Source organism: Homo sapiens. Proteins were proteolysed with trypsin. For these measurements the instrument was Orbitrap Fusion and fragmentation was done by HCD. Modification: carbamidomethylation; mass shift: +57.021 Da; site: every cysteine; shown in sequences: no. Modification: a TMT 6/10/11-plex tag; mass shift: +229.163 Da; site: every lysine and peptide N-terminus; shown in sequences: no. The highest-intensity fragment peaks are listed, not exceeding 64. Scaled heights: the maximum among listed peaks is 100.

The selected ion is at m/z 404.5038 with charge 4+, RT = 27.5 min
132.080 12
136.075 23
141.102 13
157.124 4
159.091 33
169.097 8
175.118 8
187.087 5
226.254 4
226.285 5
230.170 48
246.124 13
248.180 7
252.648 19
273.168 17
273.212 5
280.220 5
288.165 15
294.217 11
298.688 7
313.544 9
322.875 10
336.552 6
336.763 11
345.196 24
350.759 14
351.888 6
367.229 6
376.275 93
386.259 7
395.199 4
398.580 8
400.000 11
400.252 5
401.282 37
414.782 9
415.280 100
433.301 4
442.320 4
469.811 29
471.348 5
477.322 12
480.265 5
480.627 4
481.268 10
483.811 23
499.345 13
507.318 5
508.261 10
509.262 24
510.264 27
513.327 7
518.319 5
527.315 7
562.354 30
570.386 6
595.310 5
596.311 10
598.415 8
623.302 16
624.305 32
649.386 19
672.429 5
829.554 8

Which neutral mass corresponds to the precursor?
1613.986 Da, calculated as (m/z − 1.00728) × 4.

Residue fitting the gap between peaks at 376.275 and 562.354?
gap=186.079; residue=tryptophan (W); residue mass=186.079

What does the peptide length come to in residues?
Its length is 7 residues.

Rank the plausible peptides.
KLEHSWK (0.99)

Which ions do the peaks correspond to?
  159.091 immonium W
  230.170 tag ion
  273.168 y2-NH3++
  294.217 b1++
  322.875 b4+++
  350.759 b2++
  351.888 b5+++
  376.275 y1
  400.000 p-H2O++++
  400.252 p-H2O++++ M+1
  415.280 b3++
  483.811 b4++
  518.319 b5-H2O++
  562.354 y2
  649.386 y3
  829.554 b3